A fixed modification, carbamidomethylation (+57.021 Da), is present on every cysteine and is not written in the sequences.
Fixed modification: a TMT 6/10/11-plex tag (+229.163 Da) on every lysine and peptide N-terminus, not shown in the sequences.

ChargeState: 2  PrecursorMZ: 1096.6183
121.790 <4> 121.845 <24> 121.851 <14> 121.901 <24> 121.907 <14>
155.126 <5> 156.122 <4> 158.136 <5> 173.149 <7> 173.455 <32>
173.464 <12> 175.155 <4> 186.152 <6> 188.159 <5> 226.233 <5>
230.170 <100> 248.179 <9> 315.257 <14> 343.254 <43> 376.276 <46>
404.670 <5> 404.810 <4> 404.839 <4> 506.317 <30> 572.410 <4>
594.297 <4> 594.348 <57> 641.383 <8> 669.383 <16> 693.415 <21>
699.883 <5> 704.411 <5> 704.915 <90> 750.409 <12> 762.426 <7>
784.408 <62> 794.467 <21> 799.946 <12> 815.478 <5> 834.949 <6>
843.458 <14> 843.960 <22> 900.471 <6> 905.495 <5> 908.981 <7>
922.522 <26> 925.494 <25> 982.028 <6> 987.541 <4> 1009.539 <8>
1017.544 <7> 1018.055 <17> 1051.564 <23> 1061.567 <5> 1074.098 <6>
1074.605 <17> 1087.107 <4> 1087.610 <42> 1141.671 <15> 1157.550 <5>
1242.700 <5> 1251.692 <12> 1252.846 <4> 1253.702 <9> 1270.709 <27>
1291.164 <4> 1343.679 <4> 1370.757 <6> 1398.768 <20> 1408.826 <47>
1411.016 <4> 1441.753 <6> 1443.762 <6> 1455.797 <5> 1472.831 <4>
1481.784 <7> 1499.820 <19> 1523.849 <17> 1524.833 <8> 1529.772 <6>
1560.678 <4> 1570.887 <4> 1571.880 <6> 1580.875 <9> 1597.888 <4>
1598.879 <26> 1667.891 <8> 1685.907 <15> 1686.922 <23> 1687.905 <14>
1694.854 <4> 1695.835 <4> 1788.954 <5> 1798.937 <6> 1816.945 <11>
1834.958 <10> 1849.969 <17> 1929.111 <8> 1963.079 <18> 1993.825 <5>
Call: LYYDKEQTVSMK - 99%
Formula: C91[13C]12H165N18[15N]3O28S
Mass error: +2.4 ppm
Bond coverage: 11 of 11
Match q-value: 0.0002
Protein match: Carbonic anhydrase 4 (CA4, P22748)
Protein's organism: Homo sapiens
Precursor neutral mass: 2191.222 Da
Residues the ladder does not order: none
Identified fragments: whole tag at 230.170; a1 at 315.257; b1 at 343.254; y1 at 376.276; b2 at 506.317; y3 at 594.348; a3 at 641.383; b3 at 669.383; y4 at 693.415; b7++ at 699.883; y8++ at 704.915; b8++ at 750.409; y9++ at 762.426; b4 at 784.408; y5 at 794.467; b9++ at 799.946; b10-NH3++ at 834.949; b10++ at 843.458; y10++ at 843.960; b11-NH3++ at 900.471; y6-NH3 at 905.495; b11++ at 908.981; y6 at 922.522; y11++ at 925.494; y7 at 1051.564; parent-H2O++ at 1087.610; b5 at 1141.671; b6 at 1270.709; b7 at 1398.768; y8 at 1408.826; b8 at 1499.820; y9 at 1523.849; a9 at 1570.887; a9 isotope at 1571.880; b9-H2O at 1580.875; b9 at 1598.879; b10-H2O at 1667.891; b10 at 1685.907; y10 at 1686.922; a11 at 1788.954; b11-H2O at 1798.937; b11 at 1816.945; y11 at 1849.969

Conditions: In terms of species, the sample is from Homo sapiens. The sample: material: sperm from semen; clinical group: normal. Enzyme used for proteolysis: trypsin. Acquisition: HCD on Orbitrap Fusion.